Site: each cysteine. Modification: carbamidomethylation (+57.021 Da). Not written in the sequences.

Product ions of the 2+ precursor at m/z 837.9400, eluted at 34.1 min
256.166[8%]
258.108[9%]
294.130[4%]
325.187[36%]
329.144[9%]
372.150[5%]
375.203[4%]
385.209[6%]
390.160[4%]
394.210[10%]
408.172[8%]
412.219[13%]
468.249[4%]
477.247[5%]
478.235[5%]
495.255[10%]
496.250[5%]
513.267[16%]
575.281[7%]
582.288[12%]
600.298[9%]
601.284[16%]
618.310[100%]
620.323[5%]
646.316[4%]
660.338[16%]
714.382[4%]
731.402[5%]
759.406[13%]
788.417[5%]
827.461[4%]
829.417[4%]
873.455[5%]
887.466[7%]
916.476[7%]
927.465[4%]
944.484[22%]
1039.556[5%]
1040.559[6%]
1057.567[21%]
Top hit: ALAEQFVQGLPLNSTS, very high, 99%
PTMs: none | Calculated mass: 1673.8625 Da | Precursor mass error: +1.8 ppm | Intensity explained: 83% | Bond coverage: 10 of 15 | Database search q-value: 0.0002 | Precursor neutral mass: 1673.865 Da
Identified fragments:
256.166	b(3)
258.108	internal EQ
294.130	y(3)
325.187	internal PLN
329.144	internal AEQ
375.203	internal QFV
385.209	b(4)
390.160	y(4)-18
408.172	y(4)
412.219	internal PLNS
495.255	b(5)-18
513.267	b(5)
600.298	y(6)-18
601.284	y(6)-17
618.310	y(6)
660.338	b(6)
731.402	y(7)
759.406	b(7)
788.417	y(8)
887.466	b(8)
916.476	y(9)
927.465	b(9)-17
944.484	b(9)
1039.556	b(10)-18
1040.559	b(10)-18 13C
1057.567	b(10)

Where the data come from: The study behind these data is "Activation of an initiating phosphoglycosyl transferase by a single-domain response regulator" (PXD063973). Source species: Myxococcus xanthus DK 1622. Experimental condition: strain: DK1622 background; material: cells. Digest: trypsin. The measurements used Orbitrap Exploris 480 as the mass spectrometer and HCD for fragmentation.